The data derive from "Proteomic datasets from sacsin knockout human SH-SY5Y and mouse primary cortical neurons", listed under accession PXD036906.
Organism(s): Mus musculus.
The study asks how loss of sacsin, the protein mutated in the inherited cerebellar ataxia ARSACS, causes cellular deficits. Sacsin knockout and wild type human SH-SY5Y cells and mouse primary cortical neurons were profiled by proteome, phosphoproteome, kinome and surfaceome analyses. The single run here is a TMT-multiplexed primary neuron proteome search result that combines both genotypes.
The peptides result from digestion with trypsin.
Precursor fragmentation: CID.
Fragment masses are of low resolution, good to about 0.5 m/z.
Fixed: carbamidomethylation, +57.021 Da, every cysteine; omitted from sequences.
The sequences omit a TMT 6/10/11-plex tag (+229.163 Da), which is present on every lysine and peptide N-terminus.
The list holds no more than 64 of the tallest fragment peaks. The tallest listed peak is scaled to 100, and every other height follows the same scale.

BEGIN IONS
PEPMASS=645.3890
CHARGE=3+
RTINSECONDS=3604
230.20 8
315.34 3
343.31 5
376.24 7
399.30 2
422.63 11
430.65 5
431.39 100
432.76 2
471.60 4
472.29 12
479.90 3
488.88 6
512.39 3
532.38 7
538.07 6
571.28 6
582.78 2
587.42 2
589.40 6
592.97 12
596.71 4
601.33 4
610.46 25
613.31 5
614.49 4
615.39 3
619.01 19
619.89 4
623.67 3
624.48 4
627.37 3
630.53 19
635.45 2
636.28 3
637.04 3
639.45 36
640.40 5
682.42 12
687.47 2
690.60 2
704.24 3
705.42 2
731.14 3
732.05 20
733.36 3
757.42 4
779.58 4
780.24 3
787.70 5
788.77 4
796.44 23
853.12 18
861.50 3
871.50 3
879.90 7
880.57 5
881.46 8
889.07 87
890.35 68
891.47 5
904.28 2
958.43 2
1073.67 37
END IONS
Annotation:
376.24 y1
861.50 y3
431.39 y3²⁺
532.38 y5²⁺
589.40 y6²⁺
682.42 y8²⁺
732.05 y9²⁺
796.44 y10²⁺
343.31 b1
472.29 b2
571.28 b3
757.42 b5
871.50 b6
958.43 b7
1073.67 b8
315.34 a1
Peptide matches:
#1 LEVSVNSDQKK (confidence 99%)
Protein: Integrin alpha-V (Itgav, P43406); Position in protein: 636-646; Species: Mus musculus; Measured neutral mass: 1933.145 Da